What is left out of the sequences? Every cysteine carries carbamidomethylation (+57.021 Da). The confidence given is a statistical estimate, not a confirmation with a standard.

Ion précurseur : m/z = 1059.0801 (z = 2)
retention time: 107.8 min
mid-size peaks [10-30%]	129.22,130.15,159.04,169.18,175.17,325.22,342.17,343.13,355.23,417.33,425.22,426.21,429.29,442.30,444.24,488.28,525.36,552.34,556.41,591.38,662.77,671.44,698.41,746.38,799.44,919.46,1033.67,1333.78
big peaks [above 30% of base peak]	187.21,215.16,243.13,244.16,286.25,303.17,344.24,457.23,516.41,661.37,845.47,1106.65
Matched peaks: y(1)-H2O+ = 129.22; a(2)+ = 187.21; b(2)+ = 215.16; y(2)+ = 244.16; y(3)-H2O+ = 325.22; b(3)+ = 344.24; a(4)+ = 429.29; y(4)+ = 444.24; b(4)+ = 457.23; b(5)+ = 556.41; y(5)+ = 591.38; y(10)+ = 1106.65; y(13)+ = 1333.78
Candidates:
1) TLELVLDGGIPDGFVFTVPK, 0.99
Modified residues: none | Molecular formula: C100H157N21O29 | Mass error: +0.0 ppm | Bonds covered: 9 of 19 | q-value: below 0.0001 | Observed mass: 2116.146 Da | Stretches of unproven order: T1-L2, L6-D7, G8-I10, P11-V15, T17-V18, P19-K20

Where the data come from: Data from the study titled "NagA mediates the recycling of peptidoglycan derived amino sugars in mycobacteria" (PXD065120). The biological material was derived from Mycolicibacterium smegmatis. Experimental condition: material: whole cells; medium: Middlebrook 7H9; time: mid-exponential phase (OD600 0.8); genotype: wild type. The sample was digested using trypsin. Tandem mass spectra were obtained on Orbitrap Fusion. Low-resolution MS/MS; allow 0.5 m/z on fragment masses.